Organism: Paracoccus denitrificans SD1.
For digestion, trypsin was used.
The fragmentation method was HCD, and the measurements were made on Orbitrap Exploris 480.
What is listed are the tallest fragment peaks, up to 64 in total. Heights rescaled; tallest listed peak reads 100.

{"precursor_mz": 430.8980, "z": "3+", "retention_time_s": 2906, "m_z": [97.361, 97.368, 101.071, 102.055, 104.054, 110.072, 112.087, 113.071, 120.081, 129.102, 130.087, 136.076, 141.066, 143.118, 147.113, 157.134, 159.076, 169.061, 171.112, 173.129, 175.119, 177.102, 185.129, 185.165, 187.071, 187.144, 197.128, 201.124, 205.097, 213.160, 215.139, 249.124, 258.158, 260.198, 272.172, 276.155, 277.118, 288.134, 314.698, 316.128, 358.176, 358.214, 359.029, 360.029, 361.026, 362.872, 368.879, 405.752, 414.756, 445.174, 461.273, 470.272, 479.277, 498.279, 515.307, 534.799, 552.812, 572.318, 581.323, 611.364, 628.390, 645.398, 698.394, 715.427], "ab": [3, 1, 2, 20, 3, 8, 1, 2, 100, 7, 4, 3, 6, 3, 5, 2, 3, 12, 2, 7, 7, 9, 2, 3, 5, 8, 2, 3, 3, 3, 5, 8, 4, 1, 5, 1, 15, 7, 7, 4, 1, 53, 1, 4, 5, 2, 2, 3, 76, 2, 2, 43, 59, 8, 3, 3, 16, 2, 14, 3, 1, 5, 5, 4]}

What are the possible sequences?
{"EGFELSISRPR": 0.99}

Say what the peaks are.
120.08: Imm-F | 414.76: y(7)(2+) | 479.28: y(8)(2+) | 358.21: y(6)(2+) | 470.27: y(8)-H2O(2+) | 102.06: a(1) | 552.81: y(9)(2+) | 277.12: internal FE | 581.32: y(10)(2+) | 169.06: b(2)-H2O | 177.10: internal GF-CO | 249.12: internal FE-CO | 498.28: y(4)-NH3 | 173.13: internal LS-CO | 175.12: y(1) | 314.70: y(5)(2+) | 272.17: y(2) | 187.07: b(2) | 698.39: y(6)-NH3 | 316.13: b(3)-H2O | 258.16: y(4)(2+) | 715.43: y(6) | 205.10: internal GF | 405.75: y(7)-H2O(2+) | 515.31: y(4) | 611.36: y(5)-NH3 | 201.12: internal LS | 159.08: a(2) | 445.17: b(4)-H2O | 368.88: y(9)(3+) | 572.32: y(10)-H2O(2+) | 112.09: Imm-R-NH3 | 628.39: y(5)